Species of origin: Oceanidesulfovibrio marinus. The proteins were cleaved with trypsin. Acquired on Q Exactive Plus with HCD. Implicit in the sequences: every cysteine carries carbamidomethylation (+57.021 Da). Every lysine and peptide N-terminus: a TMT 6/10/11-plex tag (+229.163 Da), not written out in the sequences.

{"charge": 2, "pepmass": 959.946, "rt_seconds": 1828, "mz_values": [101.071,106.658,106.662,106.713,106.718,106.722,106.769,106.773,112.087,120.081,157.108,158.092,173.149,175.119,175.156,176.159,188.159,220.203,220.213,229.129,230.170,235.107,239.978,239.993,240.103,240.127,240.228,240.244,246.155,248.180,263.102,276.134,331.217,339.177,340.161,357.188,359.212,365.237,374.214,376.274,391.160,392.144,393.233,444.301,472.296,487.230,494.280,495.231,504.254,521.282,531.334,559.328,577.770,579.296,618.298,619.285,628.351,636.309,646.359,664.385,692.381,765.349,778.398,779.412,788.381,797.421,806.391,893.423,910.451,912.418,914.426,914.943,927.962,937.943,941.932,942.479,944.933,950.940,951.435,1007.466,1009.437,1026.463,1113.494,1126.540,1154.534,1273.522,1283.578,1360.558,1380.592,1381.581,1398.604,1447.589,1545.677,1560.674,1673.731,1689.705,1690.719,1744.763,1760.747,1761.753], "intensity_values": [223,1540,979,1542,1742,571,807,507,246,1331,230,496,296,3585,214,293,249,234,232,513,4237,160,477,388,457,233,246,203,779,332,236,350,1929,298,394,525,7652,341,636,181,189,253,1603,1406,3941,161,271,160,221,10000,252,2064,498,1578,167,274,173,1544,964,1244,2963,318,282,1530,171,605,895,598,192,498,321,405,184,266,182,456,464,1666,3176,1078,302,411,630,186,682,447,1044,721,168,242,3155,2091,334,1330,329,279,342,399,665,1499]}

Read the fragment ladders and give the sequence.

The precursor is at m/z 959.946, its charge is 2+, and its neutral mass is 1917.877 Da.

From a start of water plus a proton (19.018), the y ions read from the C-terminal end:
y1 175.119: +156.101 = R
y2 246.155: +71.036 = A
y3 374.214: +128.059 = Q
y4 521.282: +147.068 = F
y5 636.309: +115.027 = D
y6 765.349: +129.040 = E
y7 912.418: +147.069 = F
y8 1026.463: +114.045 = N
y9 1113.494: +87.031 = S
y10 1273.522: +160.028 = C(+57.02)
y11 1360.558: +87.036 = S
y12 1447.589: +87.031 = S
y13 1560.674: +113.085 = L/I
Whole peptide (MH+) minus the last y ion: 358.21 = E with the terminal +229.16

From the N-terminus, the b series, with one proton (1.007) as its origin:
b1 359.212: +358.205 = E with the terminal +229.16
b2 472.296: +113.084 = L/I
b3 559.328: +87.032 = S
b4 646.359: +87.031 = S
b5 806.391: +160.032 = C(+57.02)
b6 893.423: +87.032 = S
b7 1007.466: +114.043 = N
b8 1154.534: +147.068 = F
b9 1283.578: +129.044 = E
b10 1398.604: +115.026 = D
b11 1545.677: +147.073 = F
b12 1673.731: +128.054 = Q
b13 1744.763: +71.032 = A
Between the last b ion and the whole peptide (MH+ - H2O): 156.11 = R

The peptide that matches is EISSCSNFEDFQAR, with a calculated mass of 1917.873 Da. Telling L from I takes more than these masses.

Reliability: 99%
Peak labels:
101.071	immonium Q
112.087	immonium R-NH3
120.081	immonium F
157.108	y1-H2O
158.092	y1-NH3
175.119	y1
229.129	y2-NH3
230.170	whole tag
235.107	internal DF-CO
246.155	y2
263.102	internal DF
276.134	internal FQ
331.217	a1
357.188	y3-NH3
359.212	b1
374.214	y3
391.160	internal NFE
392.144	internal FED
444.301	a2
472.296	b2
504.254	y4-NH3
521.282	y4
531.334	a3
559.328	b3
618.298	y5-H2O
619.285	y5-NH3
628.351	b4-H2O
636.309	y5
646.359	b4
765.349	y6
778.398	a5
788.381	b5-H2O
806.391	b5
893.423	b6
912.418	y7
950.940	precursor-H2O++
951.435	precursor-NH3++
1007.466	b7
1009.437	y8-NH3
1026.463	y8
1113.494	y9
1126.540	a8
1154.534	b8
1273.522	y10
1283.578	b9
1360.558	y11
1380.592	b10-H2O
1381.581	b10-NH3
1398.604	b10
1447.589	y12
1545.677	b11
1560.674	y13
1673.731	b12
1744.763	b13